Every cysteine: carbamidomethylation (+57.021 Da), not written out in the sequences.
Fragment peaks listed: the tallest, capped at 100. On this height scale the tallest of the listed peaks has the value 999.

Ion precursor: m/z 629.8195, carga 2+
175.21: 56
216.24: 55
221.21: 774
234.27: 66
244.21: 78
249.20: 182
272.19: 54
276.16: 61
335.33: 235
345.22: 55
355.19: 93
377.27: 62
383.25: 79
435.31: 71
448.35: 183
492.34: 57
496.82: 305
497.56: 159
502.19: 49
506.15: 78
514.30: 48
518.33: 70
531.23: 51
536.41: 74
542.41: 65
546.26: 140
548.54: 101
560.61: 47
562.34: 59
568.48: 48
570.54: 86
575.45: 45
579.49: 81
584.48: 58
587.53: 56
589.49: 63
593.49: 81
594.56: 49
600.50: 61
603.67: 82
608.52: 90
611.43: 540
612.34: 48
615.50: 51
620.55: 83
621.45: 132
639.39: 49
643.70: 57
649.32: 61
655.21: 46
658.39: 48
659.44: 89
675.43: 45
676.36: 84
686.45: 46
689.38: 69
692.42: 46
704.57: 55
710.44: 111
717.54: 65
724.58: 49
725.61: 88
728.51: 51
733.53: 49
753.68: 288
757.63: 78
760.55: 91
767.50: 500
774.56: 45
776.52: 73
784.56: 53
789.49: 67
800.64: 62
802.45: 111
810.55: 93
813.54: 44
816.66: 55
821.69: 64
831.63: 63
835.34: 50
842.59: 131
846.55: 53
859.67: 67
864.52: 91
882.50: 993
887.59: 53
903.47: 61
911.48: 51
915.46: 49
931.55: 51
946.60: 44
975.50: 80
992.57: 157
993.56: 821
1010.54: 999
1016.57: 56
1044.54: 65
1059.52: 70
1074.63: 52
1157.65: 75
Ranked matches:
  TFQDGVYITSK: very strong
PTMs: none | Intensity explained: 55% | Bond coverage: 9 of 10 | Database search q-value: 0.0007 | Measured neutral mass: 1257.624 Da
Peaks accounted for: 216.24 (y2-H2O); 221.21 (a2); 234.27 (y2); 249.20 (b2); 335.33 (y3); 377.27 (b3); 448.35 (y4); 492.34 (b4); 496.82 (y9-H2O^2+); 531.23 (b5-H2O); 570.54 (y10-H2O^2+); 579.49 (y10^2+); 593.49 (y5-H2O); 611.43 (y5); 612.34 (y5 13C); 692.42 (y6-H2O); 710.44 (y6); 767.50 (y7); 864.52 (y8-H2O); 882.50 (y8); 992.57 (y9-H2O); 993.56 (y9-NH3); 1010.54 (y9); 1157.65 (y10)

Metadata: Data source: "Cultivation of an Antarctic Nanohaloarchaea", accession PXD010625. The study cultivates the Antarctic nanohaloarchaeon Candidatus Nanohaloarchaeum antarcticus and shows it depends on the haloarchaeal host Halorubrum lacusprofundi. Proteomics of an enrichment co-culture rich in the nanohaloarchaeon assessed its metabolic pathways and the very large SPEARE protein. Protein from one culture was separated by gel electrophoresis into molecular-weight slices, and each slice was analysed. Sample details: run type: fraction series; organism: Candidatus Nanohaloarchaeum antarcticus with Halorubrum lacusprofundi (enrichment co-culture); material: cells (whole cell protein extract); extract: SDS-PAGE gel slice, in-gel trypsin digest; fraction: gel slice below 52 kDa. For digestion, trypsin was used. Instrument: Orbitrap Fusion Lumos. Fragments were measured at unit resolution, so match them within 0.5 m/z.